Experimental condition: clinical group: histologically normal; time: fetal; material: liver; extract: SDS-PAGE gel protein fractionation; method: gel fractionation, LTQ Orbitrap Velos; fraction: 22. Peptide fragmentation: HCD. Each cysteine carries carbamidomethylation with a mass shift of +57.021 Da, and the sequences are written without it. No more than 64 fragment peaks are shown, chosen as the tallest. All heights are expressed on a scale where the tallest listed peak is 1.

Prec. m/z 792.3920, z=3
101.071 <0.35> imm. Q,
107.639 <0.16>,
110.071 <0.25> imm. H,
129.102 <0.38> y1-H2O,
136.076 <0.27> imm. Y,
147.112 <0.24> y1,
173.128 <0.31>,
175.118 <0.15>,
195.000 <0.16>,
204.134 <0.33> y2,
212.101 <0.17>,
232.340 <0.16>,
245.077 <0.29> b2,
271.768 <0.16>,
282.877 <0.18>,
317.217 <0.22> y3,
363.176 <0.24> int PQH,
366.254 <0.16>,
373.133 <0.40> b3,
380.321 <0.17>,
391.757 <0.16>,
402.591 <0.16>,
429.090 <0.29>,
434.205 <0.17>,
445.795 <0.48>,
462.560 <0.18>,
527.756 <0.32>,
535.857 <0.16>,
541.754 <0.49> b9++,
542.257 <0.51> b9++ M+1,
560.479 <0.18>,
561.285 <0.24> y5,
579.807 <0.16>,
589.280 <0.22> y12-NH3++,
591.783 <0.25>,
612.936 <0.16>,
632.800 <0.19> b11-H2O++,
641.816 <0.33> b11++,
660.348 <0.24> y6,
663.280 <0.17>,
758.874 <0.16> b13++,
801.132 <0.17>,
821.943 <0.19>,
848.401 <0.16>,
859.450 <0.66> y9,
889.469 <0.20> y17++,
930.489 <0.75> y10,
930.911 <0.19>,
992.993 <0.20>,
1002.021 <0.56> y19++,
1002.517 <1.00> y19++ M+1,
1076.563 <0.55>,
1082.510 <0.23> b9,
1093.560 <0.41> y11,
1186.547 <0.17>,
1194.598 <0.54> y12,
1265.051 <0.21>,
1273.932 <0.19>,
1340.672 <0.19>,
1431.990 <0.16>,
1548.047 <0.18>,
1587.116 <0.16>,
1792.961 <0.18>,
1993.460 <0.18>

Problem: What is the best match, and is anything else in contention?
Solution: DEQPQHPLHVTYAGAAVDELGK [99%]

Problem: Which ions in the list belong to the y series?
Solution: y1, y2, y3, y5, y6, y9, y10, y11, y12, y17 and y19.

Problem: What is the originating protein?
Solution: Phosphatidylethanolamine-binding protein 1 (PEBP1, P30086), residues 18 to 39.

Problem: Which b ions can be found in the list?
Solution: b2, b3, b9, b11 and b13.